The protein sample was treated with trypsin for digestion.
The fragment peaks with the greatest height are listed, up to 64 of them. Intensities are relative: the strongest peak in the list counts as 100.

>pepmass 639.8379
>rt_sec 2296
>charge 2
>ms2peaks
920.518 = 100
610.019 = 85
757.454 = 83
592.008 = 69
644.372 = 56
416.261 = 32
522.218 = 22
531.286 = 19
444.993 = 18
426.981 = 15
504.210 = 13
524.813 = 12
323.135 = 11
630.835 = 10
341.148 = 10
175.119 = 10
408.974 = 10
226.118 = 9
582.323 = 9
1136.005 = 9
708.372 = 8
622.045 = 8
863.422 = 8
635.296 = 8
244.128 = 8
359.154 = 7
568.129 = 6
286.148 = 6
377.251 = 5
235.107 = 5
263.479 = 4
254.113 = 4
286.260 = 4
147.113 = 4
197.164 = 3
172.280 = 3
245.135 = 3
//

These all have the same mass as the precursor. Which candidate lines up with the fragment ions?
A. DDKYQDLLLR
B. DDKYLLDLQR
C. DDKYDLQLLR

B, that is, DDKYLLDLQR. Matched b and y ions per candidate: 7 for A, 12 for B and 7 for C.

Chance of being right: 99%
Ions assigned: 175.12 (y1) | 244.13 (int(DK)) | 286.15 (y2-NH3) | 341.15 (b3-H2O) | 359.15 (b3) | 416.26 (y3) | 504.21 (b4-H2O) | 522.22 (b4) | 524.81 (y8++) | 531.29 (y4) | 582.32 (y9++) | 630.84 (p-H2O++) | 635.30 (b5) | 644.37 (y5) | 757.45 (y6) | 863.42 (b7) | 920.52 (y7)